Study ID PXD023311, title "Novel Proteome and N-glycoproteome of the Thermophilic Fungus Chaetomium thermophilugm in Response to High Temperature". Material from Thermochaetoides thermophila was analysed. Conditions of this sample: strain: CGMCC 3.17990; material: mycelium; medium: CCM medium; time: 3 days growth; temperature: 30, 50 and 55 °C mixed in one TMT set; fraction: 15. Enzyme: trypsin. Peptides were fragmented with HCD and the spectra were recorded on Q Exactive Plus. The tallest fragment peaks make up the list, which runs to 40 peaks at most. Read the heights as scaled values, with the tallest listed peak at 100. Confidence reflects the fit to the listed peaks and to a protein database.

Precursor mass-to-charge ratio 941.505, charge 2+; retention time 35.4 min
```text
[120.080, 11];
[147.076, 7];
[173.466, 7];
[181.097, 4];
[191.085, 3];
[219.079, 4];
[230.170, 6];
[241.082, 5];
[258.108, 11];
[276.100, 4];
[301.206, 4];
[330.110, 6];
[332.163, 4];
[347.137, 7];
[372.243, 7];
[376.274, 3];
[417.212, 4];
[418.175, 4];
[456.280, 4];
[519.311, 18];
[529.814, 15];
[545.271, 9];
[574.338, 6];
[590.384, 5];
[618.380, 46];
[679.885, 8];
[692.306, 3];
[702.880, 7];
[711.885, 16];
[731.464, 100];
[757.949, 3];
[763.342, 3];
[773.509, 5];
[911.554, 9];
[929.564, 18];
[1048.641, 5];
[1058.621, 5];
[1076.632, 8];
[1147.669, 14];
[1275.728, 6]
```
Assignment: [+229.1629]-AAFVLPTFAQM[+15.9949]ALEQ
Match probability: 0.99
Mods: a TMT 6/10/11-plex tag on the N-terminus and oxidation on M11
Elemental formula: C84[13C]4H137N18[15N]O24S
Bonds covered: 10 of 14
Stretches of unproven order: P6-T7, M11-E14
Fragment annotation:
* 120.080 = immonium F
* 147.076 = y1
* 191.085 = internal-M[+15.9949]A-CO
* 219.079 = internal-M[+15.9949]A
* 230.170 = tag ion
* 258.108 = y2-H2O
* 276.100 = internal-QM[+15.9949]
* 301.206 = b1
* 332.163 = internal-M[+15.9949]AL
* 347.137 = internal-AQM[+15.9949]
* 372.243 = b2
* 417.212 = internal-PTFA
* 418.175 = internal-AQM[+15.9949]A
* 519.311 = b3
* 545.271 = internal-PTFAQ
* 590.384 = a4
* 618.380 = b4
* 692.306 = internal-PTFAQM[+15.9949]
* 731.464 = b5
* 911.554 = b7-H2O
* 929.564 = b7
* 1048.641 = a8
* 1058.621 = b8-H2O
* 1076.632 = b8
* 1147.669 = b9
* 1275.728 = b10